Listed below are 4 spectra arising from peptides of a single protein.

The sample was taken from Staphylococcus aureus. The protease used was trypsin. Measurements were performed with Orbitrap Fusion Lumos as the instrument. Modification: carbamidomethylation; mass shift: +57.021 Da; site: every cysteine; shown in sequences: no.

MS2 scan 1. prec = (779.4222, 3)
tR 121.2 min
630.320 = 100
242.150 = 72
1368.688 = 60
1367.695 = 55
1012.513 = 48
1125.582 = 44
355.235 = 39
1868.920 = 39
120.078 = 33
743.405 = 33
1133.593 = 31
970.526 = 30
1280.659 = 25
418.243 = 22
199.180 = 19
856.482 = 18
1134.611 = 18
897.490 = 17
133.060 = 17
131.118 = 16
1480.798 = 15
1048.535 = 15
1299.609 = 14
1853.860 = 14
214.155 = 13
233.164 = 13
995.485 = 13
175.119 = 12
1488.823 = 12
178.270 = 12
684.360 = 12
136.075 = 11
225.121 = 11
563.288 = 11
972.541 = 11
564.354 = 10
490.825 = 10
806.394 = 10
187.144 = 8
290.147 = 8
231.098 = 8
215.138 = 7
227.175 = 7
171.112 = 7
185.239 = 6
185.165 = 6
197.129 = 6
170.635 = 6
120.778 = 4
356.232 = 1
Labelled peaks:
120.078: immonium F
136.075: immonium Y
171.112: int LG
175.119: y1
199.180: int LL-CO
214.155: a2
225.121: b2-NH3
227.175: int LL
231.098: int TE
242.150: b2
290.147: y2
355.235: b3
418.243: y3
630.320: y5
684.360: y11 2+
743.405: y6
856.482: b8
970.526: y8
1133.593: y9
1280.659: y10
1367.695: y11
1368.688: y11 M+1
1480.798: y12
1868.920: y16
Sequences that fit:
* IQLLGTTELSFYNLLPDKDR | very high

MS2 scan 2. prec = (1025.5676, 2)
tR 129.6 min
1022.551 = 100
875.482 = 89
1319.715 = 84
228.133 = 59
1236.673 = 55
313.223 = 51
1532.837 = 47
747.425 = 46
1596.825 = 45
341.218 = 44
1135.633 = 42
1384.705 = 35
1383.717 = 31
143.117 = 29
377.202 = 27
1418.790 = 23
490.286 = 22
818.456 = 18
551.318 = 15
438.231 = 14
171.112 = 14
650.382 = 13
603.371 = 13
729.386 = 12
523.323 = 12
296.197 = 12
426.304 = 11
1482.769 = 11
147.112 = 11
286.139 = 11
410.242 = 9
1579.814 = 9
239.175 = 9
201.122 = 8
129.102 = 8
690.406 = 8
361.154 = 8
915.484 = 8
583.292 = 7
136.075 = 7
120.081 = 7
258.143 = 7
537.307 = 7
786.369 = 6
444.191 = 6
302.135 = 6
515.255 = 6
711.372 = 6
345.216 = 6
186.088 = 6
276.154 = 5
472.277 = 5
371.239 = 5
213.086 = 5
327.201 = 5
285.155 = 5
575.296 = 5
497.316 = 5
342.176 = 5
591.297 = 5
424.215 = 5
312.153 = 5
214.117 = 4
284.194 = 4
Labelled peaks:
120.081: immonium F
129.102: y1-H2O
143.117: a2
147.112: y1
171.112: b2
186.088: int GAG
201.122: int SI
214.117: int NV
228.133: b3
258.143: y2-H2O
276.154: y2
284.194: int LGI
313.223: a4
327.201: int INV
341.218: b4
361.154: int NVM(+15.99)
377.202: y3
472.277: y4-H2O
490.286: y4
551.318: b6-NH3
603.371: y5
650.382: b7-NH3
690.406: y6
747.425: y7
818.456: y8
875.482: y9
915.484: b9
1022.551: y10
1135.633: y11
1236.673: y12
1319.715: y13-CH4SO
1383.717: y13
1418.790: y14-CH4SO
1482.769: y14
1532.837: y15-CH4SO
1579.814: y15-NH3
1596.825: y15
Sequences that fit:
* GLGIINVM(+15.99)TLFGAGSILTEK | very high

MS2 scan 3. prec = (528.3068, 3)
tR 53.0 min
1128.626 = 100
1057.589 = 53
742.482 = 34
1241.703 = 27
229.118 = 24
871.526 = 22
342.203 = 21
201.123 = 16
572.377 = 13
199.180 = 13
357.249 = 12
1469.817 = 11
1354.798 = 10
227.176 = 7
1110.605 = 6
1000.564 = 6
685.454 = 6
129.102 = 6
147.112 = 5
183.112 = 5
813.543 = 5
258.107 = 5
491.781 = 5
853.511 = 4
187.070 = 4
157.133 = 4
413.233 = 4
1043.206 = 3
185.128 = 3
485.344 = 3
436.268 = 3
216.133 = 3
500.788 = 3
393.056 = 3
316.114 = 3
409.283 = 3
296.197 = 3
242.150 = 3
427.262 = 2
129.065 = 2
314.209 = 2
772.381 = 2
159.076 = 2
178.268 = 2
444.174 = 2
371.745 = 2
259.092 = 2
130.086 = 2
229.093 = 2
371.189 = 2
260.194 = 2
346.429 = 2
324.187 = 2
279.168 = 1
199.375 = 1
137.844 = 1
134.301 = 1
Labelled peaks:
129.065: int AG
129.102: y1-H2O
130.086: y1-NH3
147.112: y1
157.133: int IA-CO
159.076: int GE-CO
185.128: int IA
187.070: int GE
199.180: int LI-CO
201.123: a2
216.133: int SK
227.176: int LI
229.118: b2
242.150: int IAG
258.107: int AGE
259.092: int EE
260.194: y2
314.209: a3
316.114: int GEE
324.187: b3-H2O
342.203: b3
357.249: y3
371.745: y7 2+
427.262: y8-H2O 2+
436.268: y8 2+
485.344: y4
491.781: y9-H2O 2+
500.788: y9 2+
572.377: y5
685.454: y6
742.482: y7
853.511: y8-H2O
871.526: y8
1000.564: y9
1057.589: y10
1110.605: y11-H2O
1128.626: y11
1241.703: y12
1354.798: y13
1469.817: y14
Sequences that fit:
* LDLIAGEEGLSKPIK | very high

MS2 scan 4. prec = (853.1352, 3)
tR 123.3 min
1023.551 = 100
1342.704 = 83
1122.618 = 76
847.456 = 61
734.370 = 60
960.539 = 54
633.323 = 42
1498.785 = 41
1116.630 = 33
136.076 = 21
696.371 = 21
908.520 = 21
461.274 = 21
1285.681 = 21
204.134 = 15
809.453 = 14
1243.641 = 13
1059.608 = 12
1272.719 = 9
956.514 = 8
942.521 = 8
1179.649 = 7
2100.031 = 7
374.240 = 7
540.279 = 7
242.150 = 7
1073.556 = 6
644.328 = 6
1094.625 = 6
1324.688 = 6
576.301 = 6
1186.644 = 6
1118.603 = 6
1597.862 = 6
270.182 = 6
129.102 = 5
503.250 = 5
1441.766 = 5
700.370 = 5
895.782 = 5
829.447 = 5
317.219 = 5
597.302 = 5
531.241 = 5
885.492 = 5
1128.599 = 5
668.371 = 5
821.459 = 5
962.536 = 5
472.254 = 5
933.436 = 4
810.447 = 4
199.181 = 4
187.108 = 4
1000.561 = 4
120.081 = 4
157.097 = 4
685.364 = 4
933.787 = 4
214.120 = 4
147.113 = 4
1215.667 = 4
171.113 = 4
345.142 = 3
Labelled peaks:
129.102: y1-H2O
136.076: immonium Y
147.113: y1
157.097: int GV
171.113: int GI
187.108: y2-NH3
204.134: y2
214.120: int GVG
270.182: int GVL
317.219: y3
374.240: y4
461.274: y5
540.279: b5
576.301: y6
597.302: b6
633.323: y7
668.371: a7
696.371: b7
734.370: y8
809.453: b8
829.447: y9-H2O
847.456: y9
908.520: b9
942.521: y10-H2O
960.539: y10
1000.561: y21-H2O 2+
1023.551: b10
1059.608: y11
1094.625: a11
1116.630: y12
1122.618: b11
1272.719: y14
1285.681: b12
1324.688: b13-H2O
1342.704: b13
1441.766: b14
1498.785: b15
1597.862: b16
Sequences that fit:
* TTSLHGVLVDVYGVGVLITGDSGIGK | very high

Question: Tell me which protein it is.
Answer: HPr kinase/phosphorylase (hprK, P60700).

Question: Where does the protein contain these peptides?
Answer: LDLIAGEEGLSKPIK (13-27), IQLLGTTELSFYNLLPDKDR (50-69), TTSLHGVLVDVYGVGVLITGDSGIGK (132-157), GLGIINVMTLFGAGSILTEK (203-222).

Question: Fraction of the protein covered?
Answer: Sequence coverage is 26% (81 of 310 residues).